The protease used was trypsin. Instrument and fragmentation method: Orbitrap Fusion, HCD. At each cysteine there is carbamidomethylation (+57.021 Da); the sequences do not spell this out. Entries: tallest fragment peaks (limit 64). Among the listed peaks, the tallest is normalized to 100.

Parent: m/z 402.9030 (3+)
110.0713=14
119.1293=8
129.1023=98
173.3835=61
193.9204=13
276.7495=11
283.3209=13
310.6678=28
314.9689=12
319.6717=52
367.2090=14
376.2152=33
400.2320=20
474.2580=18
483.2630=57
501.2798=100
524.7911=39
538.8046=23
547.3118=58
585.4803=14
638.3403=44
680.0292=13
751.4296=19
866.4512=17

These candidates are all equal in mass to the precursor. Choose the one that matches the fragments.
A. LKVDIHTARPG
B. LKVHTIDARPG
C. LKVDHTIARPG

A. A count of matched b and y ions gives 9 for A, 4 for B and 6 for C.

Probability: 0.99
Matched peaks: Imm-H at 110.0713, y6-H2O^2 at 310.6678, y6^2 at 319.6717, y7-H2O^2 at 367.2090, y7^2 at 376.2152, y4 at 400.2320, y9-H2O^2 at 474.2580, y9^2 at 483.2630, y5 at 501.2798, y10^2 at 547.3118, y6 at 638.3403, y7 at 751.4296, y8 at 866.4512